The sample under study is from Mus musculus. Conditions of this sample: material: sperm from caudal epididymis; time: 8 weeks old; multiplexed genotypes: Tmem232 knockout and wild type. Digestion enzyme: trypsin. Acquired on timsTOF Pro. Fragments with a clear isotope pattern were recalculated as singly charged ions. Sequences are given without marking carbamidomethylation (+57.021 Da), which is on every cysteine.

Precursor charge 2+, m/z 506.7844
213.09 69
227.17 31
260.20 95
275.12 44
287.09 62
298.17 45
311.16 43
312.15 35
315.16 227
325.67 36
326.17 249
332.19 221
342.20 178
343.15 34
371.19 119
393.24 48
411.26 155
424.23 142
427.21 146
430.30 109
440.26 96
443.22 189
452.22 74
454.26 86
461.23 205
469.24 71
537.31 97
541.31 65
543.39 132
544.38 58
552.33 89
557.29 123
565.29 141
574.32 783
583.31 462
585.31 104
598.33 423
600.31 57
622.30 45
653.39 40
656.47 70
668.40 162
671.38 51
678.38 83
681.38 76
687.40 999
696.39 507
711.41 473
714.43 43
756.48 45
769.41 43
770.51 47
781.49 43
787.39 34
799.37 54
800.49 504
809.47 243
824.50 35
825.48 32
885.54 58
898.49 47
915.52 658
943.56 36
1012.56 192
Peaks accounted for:
  213.09 b2
  298.17 a3
  315.16 y3-NH3
  326.17 b3
  332.19 y3
  342.20 internal DIL
  371.19 internal LEQ
  443.22 y4-H2O
  461.23 y4
  552.33 b5
  557.29 y5-NH3
  574.32 y5
  681.38 b6
  687.40 y6
  800.49 y7
  898.49 y8-NH3
  915.52 y8
  1012.56 prec
Proposed sequence: PDILLEQGK
Confidence in the match: almost certain, 99%
Modifications: none
Elemental formula: C45H77N11O15
Calculated monoisotopic mass: 1011.5601 Da
Precursor error: -5.7 ppm
Share of listed intensity explained: 50%
Backbone bonds with an ion: 6 of 8
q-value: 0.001
Source protein: Citrate synthase (Csl, Q80X68)
Position in protein: 385-393
Protein's organism: Mus musculus
Order not shown by the fragments: Q7-K9